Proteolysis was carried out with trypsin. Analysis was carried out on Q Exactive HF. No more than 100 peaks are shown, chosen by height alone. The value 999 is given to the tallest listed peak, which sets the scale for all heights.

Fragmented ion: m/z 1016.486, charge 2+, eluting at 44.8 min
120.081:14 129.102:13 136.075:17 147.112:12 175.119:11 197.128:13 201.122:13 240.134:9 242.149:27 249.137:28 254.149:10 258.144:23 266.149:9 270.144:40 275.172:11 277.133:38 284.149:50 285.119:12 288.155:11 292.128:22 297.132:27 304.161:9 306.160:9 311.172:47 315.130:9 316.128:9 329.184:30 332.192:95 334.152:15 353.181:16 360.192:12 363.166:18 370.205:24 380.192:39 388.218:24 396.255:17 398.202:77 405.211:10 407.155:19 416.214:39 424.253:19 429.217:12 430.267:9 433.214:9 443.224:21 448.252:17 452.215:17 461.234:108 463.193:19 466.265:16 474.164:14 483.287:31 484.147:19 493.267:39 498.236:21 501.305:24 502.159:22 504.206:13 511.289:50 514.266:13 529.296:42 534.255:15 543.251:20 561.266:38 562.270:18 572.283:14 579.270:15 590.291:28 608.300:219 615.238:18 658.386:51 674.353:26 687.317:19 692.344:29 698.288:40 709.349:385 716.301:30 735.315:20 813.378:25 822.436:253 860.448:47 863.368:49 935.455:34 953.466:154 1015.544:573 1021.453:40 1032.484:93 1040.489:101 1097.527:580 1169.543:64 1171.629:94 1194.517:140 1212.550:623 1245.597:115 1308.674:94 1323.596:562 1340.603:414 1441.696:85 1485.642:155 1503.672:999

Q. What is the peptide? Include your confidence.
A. AGLSSLYQDGSMLTFEGQK [almost certain]

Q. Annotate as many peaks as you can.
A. 120.081 Imm-F; 129.102 y1-H2O; 136.075 Imm-Y; 147.112 y1; 201.122 internal LS; 242.149 b3; 258.144 y2-NH3; 270.144 internal LSS-H2O; 275.172 y2; 288.155 internal LSS; 292.128 internal YQ; 311.172 b4-H2O; 315.130 internal EGQ; 329.184 b4; 332.192 y3; 388.218 a5; 398.202 b5-H2O; 405.211 internal LYQ; 407.155 internal YQD; 416.214 b5; 443.224 y4-H2O; 461.234 y4; 501.305 a6; 511.289 b6-H2O; 529.296 b6; 590.291 y5-H2O; 608.300 y5; 674.353 b7-H2O; 709.349 y6; 822.436 y7; 935.455 b9; 953.466 y8; 1040.489 y9; 1097.527 y10; 1212.550 y11; 1323.596 y12-NH3; 1340.603 y12; 1485.642 y13-H2O; 1503.672 y13

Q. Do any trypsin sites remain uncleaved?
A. No site was missed.

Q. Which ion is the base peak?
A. mz=1503.672; ion=y13; description=the last 13 residues (YQDGSMLTFEGQK), charge 1+

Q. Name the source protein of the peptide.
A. NTF2-related export protein (PPAR00522_LOCUS16793, A0A7S0V9N3, Polytomella parva), residues 33 to 51.

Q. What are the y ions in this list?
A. y1, y2, y3, y4, y5, y6, y7, y8, y9, y10, y11, y12 and y13.